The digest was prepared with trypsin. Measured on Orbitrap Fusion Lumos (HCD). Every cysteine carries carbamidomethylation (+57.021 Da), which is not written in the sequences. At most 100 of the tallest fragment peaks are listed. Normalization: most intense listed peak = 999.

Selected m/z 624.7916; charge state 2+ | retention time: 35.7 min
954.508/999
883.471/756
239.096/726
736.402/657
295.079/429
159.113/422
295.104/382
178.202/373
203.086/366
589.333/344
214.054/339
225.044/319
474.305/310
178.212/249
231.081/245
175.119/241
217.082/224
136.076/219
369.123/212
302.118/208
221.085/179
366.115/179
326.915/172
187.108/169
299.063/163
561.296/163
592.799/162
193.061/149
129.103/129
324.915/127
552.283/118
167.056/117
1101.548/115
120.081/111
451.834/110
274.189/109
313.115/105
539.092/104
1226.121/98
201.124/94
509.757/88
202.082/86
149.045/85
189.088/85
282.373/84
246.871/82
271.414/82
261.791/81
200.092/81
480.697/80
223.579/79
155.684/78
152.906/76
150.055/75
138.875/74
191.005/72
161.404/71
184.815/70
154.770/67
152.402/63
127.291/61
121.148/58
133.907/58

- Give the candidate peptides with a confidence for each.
  #1 M[Oxidation]M[Oxidation]AFFDSLVR [99%]

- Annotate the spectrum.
  y1 = 175.119, y2 = 274.189, y4 = 474.305, y5 = 589.333, y6 = 736.402, y7 = 883.471, y8 = 954.508, y9 = 1101.548, b2 = 295.079, b3 = 366.115, b2-CH4SO = 231.081, b3-CH4SO = 302.118, prec-CH4SO++ = 592.799, immonium F = 120.081

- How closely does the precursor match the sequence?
  Since the calculated m/z is 624.7912, the error works out to +0.6 ppm.